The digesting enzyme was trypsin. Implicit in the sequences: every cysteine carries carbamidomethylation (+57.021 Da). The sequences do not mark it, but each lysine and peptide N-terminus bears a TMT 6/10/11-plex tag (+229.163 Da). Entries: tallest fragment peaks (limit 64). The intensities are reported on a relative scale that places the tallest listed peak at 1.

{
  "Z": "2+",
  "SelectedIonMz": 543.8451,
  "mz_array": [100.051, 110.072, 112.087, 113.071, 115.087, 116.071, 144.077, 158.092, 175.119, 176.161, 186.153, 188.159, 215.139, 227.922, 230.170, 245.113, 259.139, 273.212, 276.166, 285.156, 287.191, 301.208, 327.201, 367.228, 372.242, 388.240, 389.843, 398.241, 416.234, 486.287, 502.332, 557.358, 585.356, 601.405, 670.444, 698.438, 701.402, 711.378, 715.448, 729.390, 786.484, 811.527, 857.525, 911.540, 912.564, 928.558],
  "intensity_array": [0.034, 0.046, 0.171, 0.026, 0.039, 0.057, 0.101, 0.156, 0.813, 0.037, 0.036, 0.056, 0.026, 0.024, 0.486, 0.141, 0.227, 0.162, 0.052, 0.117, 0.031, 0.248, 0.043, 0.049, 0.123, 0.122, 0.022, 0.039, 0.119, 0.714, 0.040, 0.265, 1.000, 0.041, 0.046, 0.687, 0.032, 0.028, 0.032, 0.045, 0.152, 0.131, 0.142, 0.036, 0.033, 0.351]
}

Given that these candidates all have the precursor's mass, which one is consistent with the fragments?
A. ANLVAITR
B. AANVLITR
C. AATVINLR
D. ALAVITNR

The answer is B. b and y ions matched in the spectrum: 7 for A, 13 for B, 6 for C and 4 for D.

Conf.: 0.99
Peak identities:
- 112.087: imm. R-NH3
- 158.092: y1-NH3+
- 175.119: y1+
- 215.139: internal IT
- 230.170: cleaved tag
- 259.139: y2-NH3+
- 273.212: a1+
- 276.166: y2+
- 285.156: internal ANV
- 301.208: b1+
- 327.201: internal NVL
- 372.242: b2+
- 398.241: internal ANVL
- 486.287: b3+
- 502.332: y4+
- 557.358: a4+
- 585.356: b4+
- 601.405: y5+
- 670.444: a5+
- 698.438: b5+
- 715.448: y6+
- 786.484: y7+
- 811.527: b6+
- 912.564: b7+